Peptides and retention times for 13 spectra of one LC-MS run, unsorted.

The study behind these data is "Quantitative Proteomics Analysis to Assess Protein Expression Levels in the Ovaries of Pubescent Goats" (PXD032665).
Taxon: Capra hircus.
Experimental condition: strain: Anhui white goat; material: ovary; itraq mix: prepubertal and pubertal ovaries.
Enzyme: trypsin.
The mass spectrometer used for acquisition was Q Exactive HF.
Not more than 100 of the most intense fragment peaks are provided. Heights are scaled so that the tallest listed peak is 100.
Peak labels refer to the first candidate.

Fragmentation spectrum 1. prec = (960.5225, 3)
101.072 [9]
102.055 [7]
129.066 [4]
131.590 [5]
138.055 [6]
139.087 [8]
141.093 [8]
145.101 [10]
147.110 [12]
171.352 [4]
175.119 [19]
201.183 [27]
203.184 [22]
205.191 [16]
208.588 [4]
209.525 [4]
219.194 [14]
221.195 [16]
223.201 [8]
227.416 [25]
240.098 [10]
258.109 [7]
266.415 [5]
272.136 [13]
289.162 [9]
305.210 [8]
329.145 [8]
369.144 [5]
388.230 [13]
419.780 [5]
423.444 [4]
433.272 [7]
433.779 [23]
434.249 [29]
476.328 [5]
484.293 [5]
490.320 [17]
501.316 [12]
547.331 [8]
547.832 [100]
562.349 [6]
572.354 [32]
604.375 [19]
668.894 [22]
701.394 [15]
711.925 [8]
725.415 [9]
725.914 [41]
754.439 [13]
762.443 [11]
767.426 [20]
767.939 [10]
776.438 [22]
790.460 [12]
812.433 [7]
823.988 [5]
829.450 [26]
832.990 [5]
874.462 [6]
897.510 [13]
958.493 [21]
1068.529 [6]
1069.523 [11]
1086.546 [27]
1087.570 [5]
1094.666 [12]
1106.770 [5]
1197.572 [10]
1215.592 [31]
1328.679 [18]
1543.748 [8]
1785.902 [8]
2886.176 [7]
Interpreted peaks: 175.119 [y1]; 289.162 [y2]; 388.230 [y3]; 501.316 [y4]; 572.354 [y5]; 701.394 [y6]; 829.450 [y7]; 958.493 [y8]; 1086.546 [y9]; 1215.592 [y10]; 1328.679 [y11]; 1543.748 [y13]; 1785.902 [y15]; 434.249 [b1]; 433.779 [b2^2+]; 490.320 [b3^2+]; 1094.666 [b4]; 547.832 [b4^2+]; 604.375 [b5^2+]; 668.894 [b6^2+]; 725.914 [b7^2+]; 776.438 [b8^2+]; 832.990 [b9^2+]; 897.510 [b10^2+]; 272.136 [y2-NH3]; 484.293 [y4-NH3]; 812.433 [y7-NH3]; 1068.529 [y9-H2O]; 1069.523 [y9-NH3]; 1197.572 [y10-H2O]; 767.426 [b8-H2O^2+]; 767.939 [b8-NH3^2+]; 823.988 [b9-H2O^2+]; 240.098 [internal EQ-H2O]; 258.109 [internal EQ]; 329.145 [internal QEA]; 101.072 [immonium Q]; 102.055 [immonium E]; 305.210 [cleaved tag]
Rank 1: (itraq8)-EK(itraq8)IDLENTLEQEQEALVNR 99%
Elution time: 49.0 minutes

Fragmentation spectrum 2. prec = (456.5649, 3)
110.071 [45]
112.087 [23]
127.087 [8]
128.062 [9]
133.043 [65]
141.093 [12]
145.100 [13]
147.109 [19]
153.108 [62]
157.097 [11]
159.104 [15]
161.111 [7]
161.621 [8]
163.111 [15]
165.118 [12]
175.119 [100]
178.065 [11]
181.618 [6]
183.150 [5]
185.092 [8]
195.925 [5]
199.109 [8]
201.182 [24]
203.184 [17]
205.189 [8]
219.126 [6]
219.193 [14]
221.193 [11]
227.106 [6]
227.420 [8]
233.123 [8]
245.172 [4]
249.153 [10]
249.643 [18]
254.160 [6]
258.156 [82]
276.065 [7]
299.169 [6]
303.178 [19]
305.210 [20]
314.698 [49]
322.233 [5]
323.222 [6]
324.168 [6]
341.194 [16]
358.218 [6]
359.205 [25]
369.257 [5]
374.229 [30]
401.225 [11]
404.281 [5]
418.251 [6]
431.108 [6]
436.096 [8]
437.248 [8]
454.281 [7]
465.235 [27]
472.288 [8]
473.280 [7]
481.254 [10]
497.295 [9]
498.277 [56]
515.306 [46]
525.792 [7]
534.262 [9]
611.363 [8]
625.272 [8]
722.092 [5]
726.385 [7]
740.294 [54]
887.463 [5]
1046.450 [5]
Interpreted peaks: 175.119 [y1]; 418.251 [y3]; 515.306 [y4]; 258.156 [y4^2+]; 314.698 [y5^2+]; 625.272 [b2]; 740.294 [b3]; 401.225 [y3-NH3]; 497.295 [y4-H2O]; 498.277 [y4-NH3]; 249.153 [y4-H2O^2+]; 249.643 [y4-NH3^2+]; 611.363 [y5-NH3]; 726.385 [y6-NH3]; 437.248 [a1]; 157.097 [internal PS-CO]; 185.092 [internal PS]; 276.065 [internal C(cam)D]; 341.194 [internal PSR]; 112.087 [immonium R-NH3]; 133.043 [immonium C(cam)]; 305.210 [cleaved tag]
Rank 1: (itraq8)-C(cam)C(cam)DIPSRR 99%
Elution time: 21.1 minutes

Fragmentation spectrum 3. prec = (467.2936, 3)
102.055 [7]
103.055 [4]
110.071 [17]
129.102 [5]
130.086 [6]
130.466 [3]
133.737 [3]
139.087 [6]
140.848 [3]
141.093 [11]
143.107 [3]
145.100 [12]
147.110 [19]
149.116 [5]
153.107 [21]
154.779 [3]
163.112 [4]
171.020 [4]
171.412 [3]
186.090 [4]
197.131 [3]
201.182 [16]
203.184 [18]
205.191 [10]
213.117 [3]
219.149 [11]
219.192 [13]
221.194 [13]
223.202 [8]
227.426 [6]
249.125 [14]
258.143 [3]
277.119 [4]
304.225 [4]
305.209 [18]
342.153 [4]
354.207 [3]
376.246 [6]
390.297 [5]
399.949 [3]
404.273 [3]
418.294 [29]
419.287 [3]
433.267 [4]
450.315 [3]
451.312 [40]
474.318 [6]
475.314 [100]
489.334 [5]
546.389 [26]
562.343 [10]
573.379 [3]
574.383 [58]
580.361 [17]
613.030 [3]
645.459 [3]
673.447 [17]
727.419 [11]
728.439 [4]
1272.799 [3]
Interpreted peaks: 451.312 [y1]; 580.361 [y2]; 727.419 [y3]; 418.294 [b1]; 475.314 [b2]; 574.383 [b3]; 673.447 [b4]; 562.343 [y2-H2O]; 390.297 [a1]; 546.389 [a3]; 645.459 [a4]; 102.055 [immonium E]; 305.209 [cleaved tag]
Rank 1: (itraq8)-LGVVFEK(itraq8) 98%
Elution time: 46.8 minutes

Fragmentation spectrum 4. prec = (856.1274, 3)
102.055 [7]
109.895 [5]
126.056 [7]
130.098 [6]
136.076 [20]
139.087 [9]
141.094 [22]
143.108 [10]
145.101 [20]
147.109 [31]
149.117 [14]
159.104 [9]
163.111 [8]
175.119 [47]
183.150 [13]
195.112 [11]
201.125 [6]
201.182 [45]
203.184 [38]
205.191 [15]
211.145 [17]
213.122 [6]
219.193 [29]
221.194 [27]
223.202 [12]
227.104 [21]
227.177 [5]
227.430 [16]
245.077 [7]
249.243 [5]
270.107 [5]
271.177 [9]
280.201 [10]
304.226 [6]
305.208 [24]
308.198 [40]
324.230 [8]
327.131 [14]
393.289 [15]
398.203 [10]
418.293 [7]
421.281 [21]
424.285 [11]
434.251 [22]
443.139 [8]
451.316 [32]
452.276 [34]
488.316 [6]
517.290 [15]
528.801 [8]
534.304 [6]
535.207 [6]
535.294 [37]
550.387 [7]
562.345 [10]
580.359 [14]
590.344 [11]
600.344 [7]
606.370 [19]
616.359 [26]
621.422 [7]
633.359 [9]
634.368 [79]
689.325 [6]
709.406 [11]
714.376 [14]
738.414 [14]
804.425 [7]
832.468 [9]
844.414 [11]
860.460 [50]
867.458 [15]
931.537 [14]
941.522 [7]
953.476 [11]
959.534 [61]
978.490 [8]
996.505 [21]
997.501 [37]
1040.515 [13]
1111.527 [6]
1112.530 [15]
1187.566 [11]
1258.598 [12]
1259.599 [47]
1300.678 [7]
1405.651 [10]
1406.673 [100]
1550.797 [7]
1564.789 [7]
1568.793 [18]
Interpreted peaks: 451.316 [y1]; 580.359 [y2]; 709.406 [y3]; 953.476 [y5]; 1040.515 [y6]; 1187.566 [y7]; 1300.678 [y8]; 804.425 [y11^2+]; 434.251 [b1]; 535.294 [b2]; 634.368 [b3]; 860.460 [b5]; 959.534 [b6]; 562.345 [y2-H2O]; 517.290 [b2-H2O]; 616.359 [b3-H2O]; 941.522 [b6-H2O]; 606.370 [a3]; 832.468 [a5]; 931.537 [a6]; 308.198 [internal PPL]; 324.230 [internal PLL]; 421.281 [internal PPLL]; 633.359 [internal PEVPPL]; 102.055 [immonium E]
Rank 1: (itraq8)-ETVPEVPPLLFSDEEEK(itraq8) 99%
Likely interfering peptide: (itraq8)-FFDEESYSLLR (2+), giving 175.119 [y1]; 488.316 [y4]; 714.376 [b3]; 738.414 [y6]; 867.458 [y7]; 1111.527 [y9]; 1258.598 [y10]
Elution time: 53.8 minutes

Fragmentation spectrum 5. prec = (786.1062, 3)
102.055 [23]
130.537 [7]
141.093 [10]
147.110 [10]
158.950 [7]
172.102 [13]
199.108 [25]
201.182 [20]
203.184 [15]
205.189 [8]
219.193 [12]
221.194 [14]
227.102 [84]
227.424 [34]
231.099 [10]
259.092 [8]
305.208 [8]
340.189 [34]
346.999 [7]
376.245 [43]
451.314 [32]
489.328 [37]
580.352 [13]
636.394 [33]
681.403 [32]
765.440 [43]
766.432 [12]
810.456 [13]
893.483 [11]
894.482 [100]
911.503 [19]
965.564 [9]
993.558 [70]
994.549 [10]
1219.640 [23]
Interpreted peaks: 451.314 [y1]; 580.352 [y2]; 681.403 [y3]; 810.456 [y4]; 911.503 [y5]; 376.245 [b1]; 489.328 [b2]; 636.394 [b3]; 765.440 [b4]; 894.482 [b5]; 993.558 [b6]; 1219.640 [b8]; 893.483 [y5-H2O]; 199.108 [internal PE-CO]; 227.102 [internal PE]; 259.092 [internal EE]; 102.055 [immonium E]; 305.208 [cleaved tag]
Rank 1: (itraq8)-ALFEEVPELLTETEK(itraq8) 99%
Elution time: 57.8 minutes

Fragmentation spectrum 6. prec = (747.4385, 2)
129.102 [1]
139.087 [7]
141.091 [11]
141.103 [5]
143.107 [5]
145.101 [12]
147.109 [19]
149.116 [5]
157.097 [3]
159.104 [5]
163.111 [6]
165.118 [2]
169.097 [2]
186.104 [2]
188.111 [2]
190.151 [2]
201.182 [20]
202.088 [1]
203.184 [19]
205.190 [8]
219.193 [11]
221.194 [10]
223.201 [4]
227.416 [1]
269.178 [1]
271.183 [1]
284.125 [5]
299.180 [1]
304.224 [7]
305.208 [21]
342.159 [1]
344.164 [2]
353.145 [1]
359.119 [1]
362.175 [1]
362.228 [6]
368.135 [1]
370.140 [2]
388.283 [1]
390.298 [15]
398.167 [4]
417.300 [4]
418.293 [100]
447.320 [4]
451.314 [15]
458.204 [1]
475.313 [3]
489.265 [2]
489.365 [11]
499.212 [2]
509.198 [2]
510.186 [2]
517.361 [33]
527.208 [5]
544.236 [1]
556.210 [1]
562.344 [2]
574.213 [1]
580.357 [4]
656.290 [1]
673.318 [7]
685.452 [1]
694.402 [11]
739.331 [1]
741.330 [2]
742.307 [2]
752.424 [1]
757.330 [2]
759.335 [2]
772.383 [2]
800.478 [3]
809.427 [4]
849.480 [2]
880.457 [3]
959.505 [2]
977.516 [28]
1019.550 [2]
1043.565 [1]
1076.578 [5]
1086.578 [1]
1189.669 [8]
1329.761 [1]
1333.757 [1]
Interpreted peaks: 451.314 [y1]; 580.357 [y2]; 694.402 [y3]; 809.427 [y4]; 880.457 [y5]; 977.516 [y6]; 489.265 [y6^2+]; 1076.578 [y7]; 418.293 [b1]; 517.361 [b2]; 685.452 [b4]; 800.478 [b5]; 1043.565 [b7]; 562.344 [y2-H2O]; 959.505 [y6-H2O]; 390.298 [a1]; 489.365 [a2]; 141.103 [internal PA-CO]; 169.097 [internal PA]; 359.119 [internal DNE]; 398.167 [internal PADN]; 527.208 [internal PADNE]
Rank 1: (itraq8)-LVPADNEK(itraq8) 99%
Elution time: 30.7 minutes

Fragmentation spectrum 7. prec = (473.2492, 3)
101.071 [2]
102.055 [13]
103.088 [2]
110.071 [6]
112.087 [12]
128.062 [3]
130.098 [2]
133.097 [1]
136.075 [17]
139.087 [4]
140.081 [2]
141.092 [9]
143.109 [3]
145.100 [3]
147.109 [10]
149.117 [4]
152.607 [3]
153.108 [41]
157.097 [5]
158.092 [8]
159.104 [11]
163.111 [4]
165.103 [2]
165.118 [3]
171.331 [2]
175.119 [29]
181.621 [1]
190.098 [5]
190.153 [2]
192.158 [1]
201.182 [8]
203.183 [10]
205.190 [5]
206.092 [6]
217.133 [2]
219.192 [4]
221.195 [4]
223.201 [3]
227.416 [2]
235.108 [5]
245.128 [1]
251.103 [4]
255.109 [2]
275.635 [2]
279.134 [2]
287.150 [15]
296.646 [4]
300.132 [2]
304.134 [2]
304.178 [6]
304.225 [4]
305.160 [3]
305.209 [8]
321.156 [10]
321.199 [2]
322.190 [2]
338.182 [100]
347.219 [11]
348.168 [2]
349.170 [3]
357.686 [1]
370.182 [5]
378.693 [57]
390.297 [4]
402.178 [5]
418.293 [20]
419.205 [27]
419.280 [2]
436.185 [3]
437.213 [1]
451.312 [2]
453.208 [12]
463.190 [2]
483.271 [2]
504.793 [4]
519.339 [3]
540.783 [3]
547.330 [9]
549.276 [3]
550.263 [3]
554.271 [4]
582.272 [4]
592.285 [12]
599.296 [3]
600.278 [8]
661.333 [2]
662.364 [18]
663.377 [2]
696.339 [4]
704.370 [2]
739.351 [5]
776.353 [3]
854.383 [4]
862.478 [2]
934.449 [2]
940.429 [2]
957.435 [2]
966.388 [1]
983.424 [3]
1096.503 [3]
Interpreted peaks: 175.119 [y1]; 338.182 [y2]; 453.208 [y3]; 305.160 [y4^2+]; 378.693 [y5^2+]; 418.293 [b1]; 662.364 [b3]; 483.271 [b5^2+]; 540.783 [b6^2+]; 158.092 [y1-NH3]; 321.156 [y2-NH3]; 436.185 [y3-NH3]; 592.285 [y4-NH3]; 296.646 [y4-NH3^2+]; 739.351 [y5-NH3]; 370.182 [y5-NH3^2+]; 854.383 [y6-NH3]; 983.424 [y7-NH3]; 390.297 [a1]; 519.339 [a2]; 304.178 [internal FR]; 419.205 [internal DFR]; 102.055 [immonium E]; 112.087 [immonium R-NH3]; 136.075 [immonium Y]
Rank 1: (itraq8)-LEDFRDYR 99%
Elution time: 36.7 minutes

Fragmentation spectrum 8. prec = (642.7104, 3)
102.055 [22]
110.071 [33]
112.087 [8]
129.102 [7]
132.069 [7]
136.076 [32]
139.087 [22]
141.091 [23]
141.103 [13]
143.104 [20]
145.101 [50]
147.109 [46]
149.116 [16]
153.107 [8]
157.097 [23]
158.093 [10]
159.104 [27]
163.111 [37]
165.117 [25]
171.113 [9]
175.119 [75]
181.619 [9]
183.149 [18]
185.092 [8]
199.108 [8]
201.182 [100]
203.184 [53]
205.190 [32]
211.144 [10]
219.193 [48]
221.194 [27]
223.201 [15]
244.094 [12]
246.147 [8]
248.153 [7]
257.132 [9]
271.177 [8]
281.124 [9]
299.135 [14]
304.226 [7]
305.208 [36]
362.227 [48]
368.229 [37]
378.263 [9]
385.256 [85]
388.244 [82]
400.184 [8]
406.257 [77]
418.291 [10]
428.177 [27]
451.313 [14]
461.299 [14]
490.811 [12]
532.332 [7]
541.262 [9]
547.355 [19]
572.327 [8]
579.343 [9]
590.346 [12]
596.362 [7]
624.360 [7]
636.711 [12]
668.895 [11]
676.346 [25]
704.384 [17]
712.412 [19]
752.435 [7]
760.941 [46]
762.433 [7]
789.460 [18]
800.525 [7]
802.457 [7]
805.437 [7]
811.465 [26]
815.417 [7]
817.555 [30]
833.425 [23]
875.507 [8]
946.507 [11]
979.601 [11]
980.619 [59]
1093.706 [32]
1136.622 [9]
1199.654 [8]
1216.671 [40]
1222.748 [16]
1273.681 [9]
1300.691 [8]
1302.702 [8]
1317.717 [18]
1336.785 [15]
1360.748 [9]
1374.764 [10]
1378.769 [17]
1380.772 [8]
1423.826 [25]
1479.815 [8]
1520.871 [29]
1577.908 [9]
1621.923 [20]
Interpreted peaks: 175.119 [y1]; 385.256 [y3]; 817.555 [y4]; 980.619 [y5]; 490.811 [y5^2+]; 1093.706 [y6]; 547.355 [y6^2+]; 1222.748 [y7]; 1336.785 [y8]; 668.895 [y8^2+]; 1423.826 [y9]; 712.412 [y9^2+]; 1520.871 [y10]; 760.941 [y10^2+]; 406.257 [b1]; 590.346 [b3]; 704.384 [b4]; 833.425 [b5]; 946.507 [b6]; 158.093 [y1-NH3]; 271.177 [y2-NH3]; 368.229 [y3-NH3]; 800.525 [y4-NH3]; 752.435 [y10-NH3^2+]; 572.327 [b3-H2O]; 815.417 [b5-H2O]; 762.433 [b8-H2O^2+]; 1621.923 [b9-NH3]; 811.465 [b9-NH3^2+]; 378.263 [a1]; 805.437 [a5]; 636.711 [precursor-H2O^3+]; 281.124 [internal PSN-H2O]; 299.135 [internal PSN]; 428.177 [internal PSNE]; 541.262 [internal PSNEL]; 102.055 [immonium E]; 112.087 [immonium R-NH3]; 136.076 [immonium Y]
Rank 1: (itraq8)-TPSNELYK(itraq8)PLR 99%
Elution time: 33.3 minutes

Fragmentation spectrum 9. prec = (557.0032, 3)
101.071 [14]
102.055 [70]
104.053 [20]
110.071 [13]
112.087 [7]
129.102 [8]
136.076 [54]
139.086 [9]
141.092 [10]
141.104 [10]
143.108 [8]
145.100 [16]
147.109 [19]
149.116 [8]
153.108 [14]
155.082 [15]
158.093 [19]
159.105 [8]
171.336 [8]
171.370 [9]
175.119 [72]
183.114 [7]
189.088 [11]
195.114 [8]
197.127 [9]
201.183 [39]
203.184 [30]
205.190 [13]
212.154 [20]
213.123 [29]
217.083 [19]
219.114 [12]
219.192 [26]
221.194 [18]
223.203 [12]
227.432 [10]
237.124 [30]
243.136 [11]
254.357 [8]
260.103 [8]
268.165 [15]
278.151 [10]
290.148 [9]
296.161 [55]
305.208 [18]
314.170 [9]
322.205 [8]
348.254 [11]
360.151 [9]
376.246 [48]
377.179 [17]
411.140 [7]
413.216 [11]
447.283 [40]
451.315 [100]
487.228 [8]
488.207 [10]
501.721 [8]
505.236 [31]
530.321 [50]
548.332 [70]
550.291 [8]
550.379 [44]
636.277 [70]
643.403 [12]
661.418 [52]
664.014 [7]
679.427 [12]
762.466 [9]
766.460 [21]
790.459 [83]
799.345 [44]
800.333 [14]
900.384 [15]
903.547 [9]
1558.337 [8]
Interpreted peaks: 451.315 [y1]; 550.379 [y2]; 679.427 [y3]; 766.460 [y4]; 376.246 [b1]; 447.283 [b2]; 548.332 [b3]; 661.418 [b4]; 790.459 [b5]; 903.547 [b6]; 530.321 [b3-H2O]; 643.403 [b4-H2O]; 348.254 [a1]; 762.466 [a5]; 102.055 [immonium E]
Rank 1: (itraq8)-AATLELSEVK(itraq8) 99%
Elution time: 40.8 minutes

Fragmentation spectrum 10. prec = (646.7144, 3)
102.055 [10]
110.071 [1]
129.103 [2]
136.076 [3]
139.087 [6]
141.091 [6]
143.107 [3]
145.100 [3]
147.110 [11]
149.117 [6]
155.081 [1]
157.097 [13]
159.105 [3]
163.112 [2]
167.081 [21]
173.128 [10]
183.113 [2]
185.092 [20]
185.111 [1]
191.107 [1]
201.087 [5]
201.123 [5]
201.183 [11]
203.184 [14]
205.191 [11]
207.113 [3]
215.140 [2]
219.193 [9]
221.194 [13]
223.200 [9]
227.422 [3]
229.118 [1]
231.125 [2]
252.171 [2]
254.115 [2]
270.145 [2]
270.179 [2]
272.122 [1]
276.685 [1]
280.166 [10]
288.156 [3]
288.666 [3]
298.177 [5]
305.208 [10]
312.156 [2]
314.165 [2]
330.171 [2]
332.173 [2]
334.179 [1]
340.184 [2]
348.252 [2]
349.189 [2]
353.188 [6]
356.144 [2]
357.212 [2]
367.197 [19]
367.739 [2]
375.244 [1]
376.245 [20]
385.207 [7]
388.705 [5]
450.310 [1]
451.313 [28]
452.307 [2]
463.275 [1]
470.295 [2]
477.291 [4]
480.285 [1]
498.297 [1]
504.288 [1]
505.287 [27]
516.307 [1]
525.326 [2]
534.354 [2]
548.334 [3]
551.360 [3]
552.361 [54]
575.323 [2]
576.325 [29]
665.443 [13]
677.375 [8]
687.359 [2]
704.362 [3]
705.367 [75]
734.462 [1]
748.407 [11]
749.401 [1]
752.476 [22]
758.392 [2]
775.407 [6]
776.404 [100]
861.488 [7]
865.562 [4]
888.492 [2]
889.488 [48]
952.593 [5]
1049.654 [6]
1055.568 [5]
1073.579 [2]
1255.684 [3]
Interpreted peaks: 451.313 [y1]; 552.361 [y2]; 276.685 [y2^2+]; 665.443 [y3]; 752.476 [y4]; 865.562 [y5]; 952.593 [y6]; 1049.654 [y7]; 525.326 [y7^2+]; 376.245 [b1]; 505.287 [b2]; 576.325 [b3]; 705.367 [b4]; 776.404 [b5]; 889.488 [b6]; 1073.579 [b8]; 534.354 [y2-H2O]; 734.462 [y4-H2O]; 367.739 [y4-H2O^2+]; 687.359 [b4-H2O]; 758.392 [b5-H2O]; 1055.568 [b8-H2O]; 1255.684 [b10-H2O]; 348.252 [a1]; 477.291 [a2]; 548.334 [a3]; 677.375 [a4]; 748.407 [a5]; 861.488 [a6]; 157.097 [internal PS-CO]; 167.081 [internal PS-H2O]; 173.128 [internal SL-CO]; 183.113 [internal SL-H2O]; 185.092 [internal PS]; 201.087 [internal EA]; 201.123 [internal SL]; 270.145 [internal SLS-H2O]; 272.122 [internal AEA]; 288.156 [internal SLS]; 385.207 [internal AEAL]; 102.055 [immonium E]; 305.208 [cleaved tag]
Rank 1: (itraq8)-AEAEALPSLSITK(itraq8) 99%
Elution time: 45.0 minutes

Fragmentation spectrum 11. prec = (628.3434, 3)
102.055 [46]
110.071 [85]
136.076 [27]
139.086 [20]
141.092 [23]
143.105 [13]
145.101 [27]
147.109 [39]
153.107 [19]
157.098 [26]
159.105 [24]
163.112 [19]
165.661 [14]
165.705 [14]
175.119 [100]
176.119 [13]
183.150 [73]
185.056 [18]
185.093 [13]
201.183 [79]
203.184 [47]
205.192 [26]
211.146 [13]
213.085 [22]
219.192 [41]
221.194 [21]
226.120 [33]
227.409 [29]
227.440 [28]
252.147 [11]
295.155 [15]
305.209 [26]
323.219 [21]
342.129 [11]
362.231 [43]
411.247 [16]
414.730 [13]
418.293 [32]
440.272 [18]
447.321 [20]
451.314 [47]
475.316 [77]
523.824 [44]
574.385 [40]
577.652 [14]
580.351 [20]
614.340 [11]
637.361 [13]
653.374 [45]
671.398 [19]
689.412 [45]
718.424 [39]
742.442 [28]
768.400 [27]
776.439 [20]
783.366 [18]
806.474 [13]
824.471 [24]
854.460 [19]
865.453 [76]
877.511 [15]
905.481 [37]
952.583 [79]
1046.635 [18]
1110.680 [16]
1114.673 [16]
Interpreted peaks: 175.119 [y1]; 411.247 [y3]; 653.374 [y5]; 768.400 [y6]; 865.453 [y7]; 362.231 [b1]; 475.316 [b2]; 574.385 [b3]; 689.412 [b4]; 776.439 [b5]; 905.481 [b6]; 295.155 [y2-NH3]; 671.398 [b4-H2O]; 447.321 [a2]; 342.129 [internal PDE]; 102.055 [immonium E]; 110.071 [immonium H]; 305.209 [cleaved tag]
Rank 1: (itraq8)-GLVDSELPDELVHR 99%
Elution time: 44.0 minutes

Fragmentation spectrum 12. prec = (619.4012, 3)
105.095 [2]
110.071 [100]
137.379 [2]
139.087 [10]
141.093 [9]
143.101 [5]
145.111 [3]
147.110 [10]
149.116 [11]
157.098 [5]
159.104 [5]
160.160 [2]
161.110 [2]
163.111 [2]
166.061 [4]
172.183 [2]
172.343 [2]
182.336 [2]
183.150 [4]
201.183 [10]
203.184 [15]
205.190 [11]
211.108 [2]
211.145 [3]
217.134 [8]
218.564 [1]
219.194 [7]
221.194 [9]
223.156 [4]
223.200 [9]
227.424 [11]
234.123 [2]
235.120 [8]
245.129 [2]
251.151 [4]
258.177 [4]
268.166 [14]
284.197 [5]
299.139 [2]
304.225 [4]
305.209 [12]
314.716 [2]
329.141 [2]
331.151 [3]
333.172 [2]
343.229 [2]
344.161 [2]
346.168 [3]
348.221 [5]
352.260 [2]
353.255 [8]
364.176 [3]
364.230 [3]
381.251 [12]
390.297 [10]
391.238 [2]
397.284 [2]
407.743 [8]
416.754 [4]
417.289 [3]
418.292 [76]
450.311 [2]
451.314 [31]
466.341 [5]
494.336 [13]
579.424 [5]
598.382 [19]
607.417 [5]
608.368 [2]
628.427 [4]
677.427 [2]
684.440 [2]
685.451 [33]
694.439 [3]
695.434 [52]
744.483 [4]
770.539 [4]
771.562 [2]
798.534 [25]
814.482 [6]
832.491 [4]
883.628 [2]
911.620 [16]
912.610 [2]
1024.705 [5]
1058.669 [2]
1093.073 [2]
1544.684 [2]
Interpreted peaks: 451.314 [y1]; 598.382 [y2]; 695.434 [y3]; 348.221 [y3^2+]; 832.491 [y4]; 416.754 [y4^2+]; 1058.669 [y6]; 418.292 [b1]; 628.427 [b3]; 685.451 [b4]; 798.534 [b5]; 911.620 [b6]; 1024.705 [b7]; 677.427 [y3-H2O]; 814.482 [y4-H2O]; 694.439 [b10-H2O^2+]; 390.297 [a1]; 770.539 [a5]; 883.628 [a6]; 217.134 [internal PF-CO]; 235.120 [internal HP]; 245.129 [internal PF]; 251.151 [internal LH]; 268.166 [internal PLG]; 284.197 [internal LGL]; 364.230 [internal LLH]; 607.417 [internal PLGLLL]; 110.071 [immonium H]; 305.209 [cleaved tag]
Rank 1: (itraq8)-LPLGLLLHPFK(itraq8) 99%
Elution time: 57.7 minutes

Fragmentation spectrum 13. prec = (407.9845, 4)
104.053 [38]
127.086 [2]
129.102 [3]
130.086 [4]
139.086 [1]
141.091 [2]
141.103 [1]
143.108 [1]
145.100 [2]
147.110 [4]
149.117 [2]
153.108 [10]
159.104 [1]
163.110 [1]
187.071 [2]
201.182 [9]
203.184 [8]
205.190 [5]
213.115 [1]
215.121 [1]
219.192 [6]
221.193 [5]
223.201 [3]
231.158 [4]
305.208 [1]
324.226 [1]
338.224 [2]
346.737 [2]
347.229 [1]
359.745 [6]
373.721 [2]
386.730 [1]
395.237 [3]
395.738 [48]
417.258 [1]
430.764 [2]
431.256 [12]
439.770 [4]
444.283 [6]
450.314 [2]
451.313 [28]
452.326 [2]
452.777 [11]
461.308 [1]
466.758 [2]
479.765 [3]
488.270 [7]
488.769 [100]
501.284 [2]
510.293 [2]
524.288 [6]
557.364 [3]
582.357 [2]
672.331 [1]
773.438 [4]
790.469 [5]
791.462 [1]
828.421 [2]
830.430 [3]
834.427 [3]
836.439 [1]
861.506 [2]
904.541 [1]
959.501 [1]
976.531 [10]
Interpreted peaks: 451.313 [y1]; 582.357 [y2]; 461.308 [b1]; 231.158 [b1^2+]; 338.224 [b3^2+]; 790.469 [b4]; 395.738 [b4^2+]; 861.506 [b5]; 431.256 [b5^2+]; 976.531 [b6]; 488.769 [b6^2+]; 524.288 [b7^2+]; 557.364 [b2-NH3]; 773.438 [b4-NH3]; 386.730 [b4-H2O^2+]; 959.501 [b6-NH3]; 479.765 [b6-H2O^2+]; 187.071 [internal DA]; 104.053 [immonium M]; 305.208 [cleaved tag]
Rank 1: (itraq8)-RLTDADAMK(itraq8) 99%
Elution time: 28.0 minutes